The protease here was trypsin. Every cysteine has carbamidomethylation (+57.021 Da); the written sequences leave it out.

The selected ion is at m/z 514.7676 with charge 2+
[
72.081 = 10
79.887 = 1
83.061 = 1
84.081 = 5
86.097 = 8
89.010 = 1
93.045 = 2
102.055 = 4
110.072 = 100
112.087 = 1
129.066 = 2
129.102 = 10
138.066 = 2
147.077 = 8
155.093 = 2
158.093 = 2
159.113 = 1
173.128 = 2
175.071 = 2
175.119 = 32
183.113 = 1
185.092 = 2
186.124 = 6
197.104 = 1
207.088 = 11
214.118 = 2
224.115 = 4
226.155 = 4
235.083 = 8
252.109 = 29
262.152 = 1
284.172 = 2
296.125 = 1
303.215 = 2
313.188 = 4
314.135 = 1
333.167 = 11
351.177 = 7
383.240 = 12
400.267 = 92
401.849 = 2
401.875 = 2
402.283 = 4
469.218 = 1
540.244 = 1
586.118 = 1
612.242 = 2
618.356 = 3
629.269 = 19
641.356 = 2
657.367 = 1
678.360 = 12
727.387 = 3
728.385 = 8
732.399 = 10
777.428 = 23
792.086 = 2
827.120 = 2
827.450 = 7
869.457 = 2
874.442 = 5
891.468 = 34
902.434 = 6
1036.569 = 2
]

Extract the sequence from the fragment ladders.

Precursor m/z = 514.7676, charge = 2+, neutral mass = 1027.521 Da.

Start at 19.018 (water plus a proton) and follow the y series from the C-terminus:
y1 175.119: +156.101 = R
y2 303.215: +128.096 = K
y3 400.267: +97.052 = P
y5 678.360: +278.093 = tentatively D + Y, or F + M, or M + M(+15.99), order unknown
y6 777.428: +99.068 = V
y7 891.468: +114.040 = N
From: last y ion; to: whole peptide (MH+); difference: 137.06 = H

Stepping through the b ions from the N-terminus, beginning from a proton (1.007):
b2 252.109: +251.102 = tentatively H + N, order unknown
b3 351.177: +99.068 = V
b5 629.269: +278.092 = tentatively D + Y, or F + M, or M + M(+15.99), order unknown
Taking water and the last b ion from MH+ leaves 381.25 = a gap (residues unknown)

Result: HNV[278.092]PKR, incomplete where a mass is shown.

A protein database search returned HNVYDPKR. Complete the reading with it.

278.092: YD, 278.090 by calculation
The whole peptide comes to 1027.520 Da, against 1027.521 measured.

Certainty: 99%
Peak labels: 175.119 y1, 303.215 y2, 400.267 y3, 678.360 y5, 777.428 y6, 891.468 y7, 252.109 b2, 351.177 b3, 629.269 b5, 158.093 y1-NH3, 383.240 y3-NH3, 874.442 y7-NH3, 235.083 b2-NH3, 333.167 b3-H2O, 612.242 b5-NH3, 224.115 a2, 186.124 internal NV-CO, 214.118 internal NV, 226.155 internal PK, 72.081 imm. V, 84.081 imm. K-NH3, 110.072 imm. H, 112.087 imm. R-NH3